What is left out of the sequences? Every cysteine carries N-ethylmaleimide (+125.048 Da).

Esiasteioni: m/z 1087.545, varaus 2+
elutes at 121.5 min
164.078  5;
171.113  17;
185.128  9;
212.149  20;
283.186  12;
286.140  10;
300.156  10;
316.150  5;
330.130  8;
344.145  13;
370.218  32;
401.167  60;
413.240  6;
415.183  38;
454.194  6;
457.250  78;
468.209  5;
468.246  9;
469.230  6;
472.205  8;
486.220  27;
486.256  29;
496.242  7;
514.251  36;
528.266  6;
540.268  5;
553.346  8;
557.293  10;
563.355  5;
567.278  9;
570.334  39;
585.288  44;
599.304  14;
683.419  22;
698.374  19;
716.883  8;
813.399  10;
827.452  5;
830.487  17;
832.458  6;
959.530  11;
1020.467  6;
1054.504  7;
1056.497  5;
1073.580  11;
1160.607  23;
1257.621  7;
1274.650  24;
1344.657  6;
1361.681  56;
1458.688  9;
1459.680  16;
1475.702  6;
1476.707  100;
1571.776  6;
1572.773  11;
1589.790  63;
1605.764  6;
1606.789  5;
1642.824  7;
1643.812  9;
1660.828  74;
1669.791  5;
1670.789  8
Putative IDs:
  AVDDIALDSNSNEFLLSSAGK[Label:13C(6)15N(2)] [99%]
Molecular formula: C86[13C]6H148N22[15N]2O36
Monoisotopic mass: 2173.0630 Da
Intensity explained: 85%
Bonds covered: 18 of 20
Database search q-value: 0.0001
Source protein: Rab proteins geranylgeranyltransferase component A (Rep, Q9V8W3)
Location: 279-299
Protein's organism: Drosophila melanogaster
Residues whose order the peaks leave open: A1-V2, G20-K21
Fragment ions:
164.078  5 "?";
171.113  17 "b2";
185.128  9 "internal IA";
212.149  20 "y2";
283.186  12 "y3";
286.140  10 "b3";
300.156  10 "internal DIA";
316.150  5 "internal LDS";
330.130  8 "internal VDD";
344.145  13 "internal DDI";
370.218  32 "y4";
401.167  60 "b4";
413.240  6 "internal DIAL";
415.183  38 "internal DDIA";
454.194  6 "?";
457.250  78 "y5";
468.209  5 "?";
468.246  9 "?";
469.230  6 "?";
472.205  8 "?";
486.220  27 "?";
486.256  29 "a5";
496.242  7 "b5-H2O";
514.251  36 "b5";
528.266  6 "?";
540.268  5 "?";
553.346  8 "?";
557.293  10 "a6";
563.355  5 "?";
567.278  9 "b6-H2O";
570.334  39 "y6";
585.288  44 "b6";
599.304  14 "?";
683.419  22 "y7";
698.374  19 "b7";
716.883  8 "?";
813.399  10 "b8";
827.452  5 "?";
830.487  17 "y8";
832.458  6 "?";
959.530  11 "y9";
1020.467  6 "?";
1054.504  7 "?";
1056.497  5 "?";
1073.580  11 "y10";
1160.607  23 "y11";
1257.621  7 "y12-NH3";
1274.650  24 "y12";
1344.657  6 "y13-NH3";
1361.681  56 "y13";
1458.688  9 "y14-H2O";
1459.680  16 "y14-NH3";
1475.702  6 "?";
1476.707  100 "y14";
1571.776  6 "y15-H2O";
1572.773  11 "y15-NH3";
1589.790  63 "y15";
1605.764  6 "?";
1606.789  5 "?";
1642.824  7 "y16-H2O";
1643.812  9 "y16-NH3";
1660.828  74 "y16";
1669.791  5 "?";
1670.789  8 "?"

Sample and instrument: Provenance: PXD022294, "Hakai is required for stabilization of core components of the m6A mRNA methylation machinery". The sample is from Drosophila melanogaster. Sample conditions: strain: S2R+; material: cells; silac mix: Hakai knockdown (heavy) vs lacZ control knockdown (light), forward. The protease here was trypsin. The instrument in this experiment was Q Exactive Plus; ions were fragmented by HCD.